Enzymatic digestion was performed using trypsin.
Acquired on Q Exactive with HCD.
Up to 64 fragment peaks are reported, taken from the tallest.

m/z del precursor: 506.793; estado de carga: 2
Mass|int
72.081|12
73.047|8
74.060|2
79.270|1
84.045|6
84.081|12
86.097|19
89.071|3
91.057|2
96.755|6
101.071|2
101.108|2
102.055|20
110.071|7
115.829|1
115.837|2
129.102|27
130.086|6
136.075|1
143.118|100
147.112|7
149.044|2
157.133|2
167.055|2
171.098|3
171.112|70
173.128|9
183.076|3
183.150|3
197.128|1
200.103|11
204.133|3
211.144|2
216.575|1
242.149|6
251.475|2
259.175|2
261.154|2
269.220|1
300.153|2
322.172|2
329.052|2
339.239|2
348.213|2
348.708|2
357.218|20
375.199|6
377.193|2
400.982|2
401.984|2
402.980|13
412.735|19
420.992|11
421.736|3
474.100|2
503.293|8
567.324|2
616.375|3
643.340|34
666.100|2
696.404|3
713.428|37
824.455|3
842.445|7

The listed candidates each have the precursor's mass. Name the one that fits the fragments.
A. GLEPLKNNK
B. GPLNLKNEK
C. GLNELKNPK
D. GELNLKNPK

Result: A, GLEPLKNNK.

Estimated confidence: very strong
Matched peaks: E-H2O immonium = 84.045, K-NH3 immonium = 84.081, L/I immonium = 86.097, K immonium = 101.108, E immonium = 102.055, y(1)-H2O = 129.102, y(1)-NH3 = 130.086, a(2) = 143.118, y(1) = 147.112, b(2) = 171.112, PL-CO internal = 183.150, PL internal = 211.144, y(2) = 261.154, b(3) = 300.153, PLK internal = 339.239, y(6)-NH3^2 = 348.708, y(6)^2 = 357.218, y(3) = 375.199, y(7)-H2O^2 = 412.735, y(7)^2 = 421.736, y(4) = 503.293, PLKNN internal = 567.324, y(5) = 616.375, y(6)-NH3 = 696.404, y(6) = 713.428, y(7)-H2O = 824.455